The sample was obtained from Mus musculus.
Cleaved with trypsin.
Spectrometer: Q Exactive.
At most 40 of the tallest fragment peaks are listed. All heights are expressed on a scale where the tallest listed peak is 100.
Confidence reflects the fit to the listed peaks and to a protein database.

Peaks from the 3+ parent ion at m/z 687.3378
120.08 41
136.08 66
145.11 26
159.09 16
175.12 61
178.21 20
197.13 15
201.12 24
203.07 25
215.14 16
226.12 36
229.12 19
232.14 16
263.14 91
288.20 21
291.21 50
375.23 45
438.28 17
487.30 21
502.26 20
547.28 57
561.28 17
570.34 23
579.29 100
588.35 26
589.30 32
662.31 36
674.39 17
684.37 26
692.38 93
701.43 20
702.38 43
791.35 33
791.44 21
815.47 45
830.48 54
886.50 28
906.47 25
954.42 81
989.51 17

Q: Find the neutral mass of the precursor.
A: The value is 2058.992 Da, the product of (m/z − 1.00728) and 3.

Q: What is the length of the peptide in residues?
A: The peptide is 17 residues long.

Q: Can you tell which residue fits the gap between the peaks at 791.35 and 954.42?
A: The distance between the peaks is 163.07, which fits the residue mass of tyrosine (Y), 163.06.

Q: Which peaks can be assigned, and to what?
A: y(1) +R 175.12 | y(2) +I 288.20 | y(3) +S 375.23 | y(5) +GD 547.28 | y(6) +D 662.31 | y(7) +E 791.35 | y(8) +Y 954.42 | b(4) 579.29 | b(5) +I 692.38 | b(6) +V 791.44 | b(7) +D 906.47 | b(4)-H2O 561.28 | b(8)-H2O 989.51 | internal TV 201.12 | internal DS 203.07 | internal VY 263.14 | imm. F 120.08 | imm. Y 136.08 | intact tag 145.11

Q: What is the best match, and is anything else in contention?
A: [+144.1021]-FASEIVDTVYEDGDSIR [near certain]

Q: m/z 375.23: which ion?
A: The signal at m/z 375.23 corresponds to y(3), namely the last 3 residues (SIR), charge 1+.

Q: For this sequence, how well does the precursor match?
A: Calculation gives m/z 687.3362, hence an error of +2.3 ppm.